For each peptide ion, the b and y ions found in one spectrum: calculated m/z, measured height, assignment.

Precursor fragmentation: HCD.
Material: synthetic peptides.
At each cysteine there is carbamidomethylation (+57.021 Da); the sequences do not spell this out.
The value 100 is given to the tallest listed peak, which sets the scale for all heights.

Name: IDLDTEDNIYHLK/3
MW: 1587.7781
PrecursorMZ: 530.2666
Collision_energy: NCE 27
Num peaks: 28
147.11 9 y1
229.12 68 b2
260.20 13 y2
280.66 1 y4^2
337.21 1 y5^2
342.20 3 b3
394.23 2 y6^2
397.26 17 y3
451.74 4 y7^2
457.23 4 b4
516.26 4 y8^2
558.28 6 b5
560.32 39 y4
566.79 32 y9^2
624.30 48 y10^2
673.40 9 y5
680.84 86 y11^2
687.32 2 b6
721.84 1 b12^2
738.35 100 y12^2
787.45 11 y6
802.35 3 b7
902.47 21 y7
916.39 7 b8
1031.52 12 y8
1132.56 13 y9
1247.59 12 y10
1329.60 1 b11

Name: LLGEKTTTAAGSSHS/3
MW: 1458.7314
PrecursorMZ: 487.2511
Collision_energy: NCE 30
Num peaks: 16
209.09 7 y4^2
227.18 42 b2
243.11 34 y2
330.14 10 y3
417.17 19 y4
474.19 93 y5
524.26 25 y11^2
545.23 76 y6
616.27 41 y7
617.29 100 y13^2
673.83 60 y14^2
717.32 16 y8
818.36 28 y9
844.48 10 b8
915.51 12 b9
919.41 37 y10

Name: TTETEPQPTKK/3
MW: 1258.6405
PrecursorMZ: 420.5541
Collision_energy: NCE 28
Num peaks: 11
147.11 22 y1
203.10 47 b2
275.21 9 y2
332.15 5 b3
349.71 33 y6^2
473.31 100 y4
529.28 27 y9^2
562.24 10 b5
579.80 7 y10^2
698.42 49 y6
928.51 10 y8

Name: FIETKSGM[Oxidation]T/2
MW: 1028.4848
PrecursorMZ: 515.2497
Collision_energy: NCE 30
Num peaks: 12
120.07 9 y1
261.16 30 b2
267.10 1 y2
390.20 4 b3
411.15 2 y4
441.72 4 y8^2
455.72 1 b8^2
539.25 11 y5
640.30 25 y6
769.34 100 y7
882.42 11 y8
910.43 1 b8

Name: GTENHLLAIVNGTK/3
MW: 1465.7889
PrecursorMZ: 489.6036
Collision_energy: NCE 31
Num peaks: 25
147.11 10 y1
159.08 21 b2
248.16 9 y2
259.65 2 y5^2
270.11 3 b5^2
305.18 25 y3
316.19 4 y6^2
326.66 2 b6^2
383.20 2 b7^2
419.22 63 y4
518.29 100 y5
533.32 18 y10^2
539.22 13 b5
590.35 9 y11^2
631.38 53 y6
652.30 25 b6
654.87 18 y12^2
702.41 90 y7
705.39 1 y13^2
765.39 14 b7
815.50 47 y8
836.43 38 b8
928.58 18 y9
949.51 9 b9
1065.64 2 y10

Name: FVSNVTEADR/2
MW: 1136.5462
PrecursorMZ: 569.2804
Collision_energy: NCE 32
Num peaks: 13
175.12 13 y1
247.14 24 b2
290.15 1 y2
334.18 4 b3
361.18 8 y3
448.22 3 b4
490.23 10 y4
547.29 2 b5
591.27 46 y5
690.34 14 y6
804.38 13 y7
891.42 100 y8
990.49 5 y9

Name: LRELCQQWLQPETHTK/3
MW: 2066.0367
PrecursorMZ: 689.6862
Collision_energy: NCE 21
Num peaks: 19
356.68 17 y6^2
400.71 4 b6^2
464.74 12 b7^2
477.26 4 y8^2
557.78 42 b8^2
614.32 38 b9^2
615.31 4 y5
672.35 4 b5
678.35 58 b10^2
712.36 100 y6
800.41 4 b6
840.42 33 y7
910.45 4 b14^2
928.47 21 b7
953.51 29 y8
1114.55 12 b8
1139.58 8 y9
1227.63 8 b9
1355.69 4 b10

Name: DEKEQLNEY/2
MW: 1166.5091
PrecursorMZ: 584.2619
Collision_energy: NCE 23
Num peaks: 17
182.08 100 y1
245.08 40 b2
311.12 26 y2
315.64 3 b5^2
373.17 9 b3
425.17 29 y3
429.20 22 b7^2
493.72 64 b8^2
502.21 18 b4
538.25 14 y4
630.27 47 b5
666.31 6 y5
743.36 77 b6
795.35 7 y6
857.40 47 b7
923.45 29 y7
986.44 75 b8

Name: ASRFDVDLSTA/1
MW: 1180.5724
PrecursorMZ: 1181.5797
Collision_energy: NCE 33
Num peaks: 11
159.08 3 b2
315.18 11 b3
462.25 4 b4
577.27 49 b5
676.34 7 b6
791.37 100 b7
904.45 4 b8
991.48 3 b9
1023.51 2 y9
1092.53 6 b10
1110.54 24 y10

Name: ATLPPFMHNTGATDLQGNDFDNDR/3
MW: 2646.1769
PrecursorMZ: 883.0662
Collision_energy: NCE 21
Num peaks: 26
173.09 9 b2
175.12 2 y1
286.18 4 b3
290.15 3 y2
404.19 6 y3
519.22 7 y4
540.72 7 y9^2
597.26 3 y10^2
654.78 3 y11^2
666.28 9 y5
705.30 7 y12^2
727.84 21 b14^2
781.31 9 y6
784.38 5 b15^2
848.41 14 b16^2
895.35 6 y7
952.38 56 y8
991.46 7 b19^2
1080.43 23 y9
1132.98 20 y20^2
1181.51 100 y21^2
1193.52 7 y10
1238.05 9 y22^2
1308.55 3 y11
1454.67 3 b14
1567.76 5 b15

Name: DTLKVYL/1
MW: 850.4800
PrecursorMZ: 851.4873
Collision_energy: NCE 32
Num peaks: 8
217.08 19 b2
295.17 6 y2
330.17 15 b3
458.26 26 b4
522.33 13 y4
557.33 100 b5
635.41 3 y5
720.39 16 b6